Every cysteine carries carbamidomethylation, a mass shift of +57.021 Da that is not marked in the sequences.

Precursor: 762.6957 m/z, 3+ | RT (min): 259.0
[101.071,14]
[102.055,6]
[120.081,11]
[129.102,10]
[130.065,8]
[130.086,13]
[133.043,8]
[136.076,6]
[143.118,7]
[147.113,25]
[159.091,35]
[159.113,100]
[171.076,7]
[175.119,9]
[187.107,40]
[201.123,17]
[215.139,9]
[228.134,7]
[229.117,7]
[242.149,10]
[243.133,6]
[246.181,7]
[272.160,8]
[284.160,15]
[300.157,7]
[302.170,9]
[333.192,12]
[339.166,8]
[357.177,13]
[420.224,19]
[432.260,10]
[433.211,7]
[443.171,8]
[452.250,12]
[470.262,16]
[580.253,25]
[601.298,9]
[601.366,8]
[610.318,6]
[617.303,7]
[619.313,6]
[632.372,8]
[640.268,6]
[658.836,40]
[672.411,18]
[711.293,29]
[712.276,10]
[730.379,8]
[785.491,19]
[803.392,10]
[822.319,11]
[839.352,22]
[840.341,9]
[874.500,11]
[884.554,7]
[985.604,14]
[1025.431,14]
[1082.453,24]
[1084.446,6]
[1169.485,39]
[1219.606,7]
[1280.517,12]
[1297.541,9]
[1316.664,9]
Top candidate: SVSTLMVSALQSGWQMCSWK (99%)
Modifications: only the fixed ones; Formula: C99H156N26O30S3; Theoretical neutral mass: 2285.0643 Da; Precursor mass error: +0.4 ppm; Intensity explained: 62%; Backbone bonds with an ion: 12 of 19; Source protein: Sperm acrosome developmental regulator (SPACDR, Q8IZ16); Protein positions: 110-129; Protein's organism: Homo sapiens; Neutral mass: 2285.065 Da; Residues the ladder does not order: S1-V2, S3-M6, V7-L10
Ion assignments: y1 147.113, y2 333.192, y3 420.224, y4 580.253, y5 711.293, y6 839.352, y7 1025.431, y8 1082.453, y9 1169.485, y10 1297.541, b2 187.107, b6 619.313, y1-H2O 129.102, y1-NH3 130.086, y6-NH3 822.319, y10-NH3 1280.517, y10-H2O++ 640.268, b4-H2O 357.177, b5-H2O 470.262, b6-H2O 601.298, a2 159.113, int TL 215.139, int LQ 242.149, int SAL 272.160, int STL-H2O 284.160, int STL 302.170, int STLM 433.211, immonium Q 101.071, immonium C(cam) 133.043, immonium W 159.091

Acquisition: Taxonomy: Homo sapiens. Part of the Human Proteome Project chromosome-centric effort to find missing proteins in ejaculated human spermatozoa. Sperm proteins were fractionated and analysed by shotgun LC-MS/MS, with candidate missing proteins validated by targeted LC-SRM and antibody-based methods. The sample: material: ejaculated spermatozoa. Digested with trypsin. The spectra were recorded with HCD fragmentation.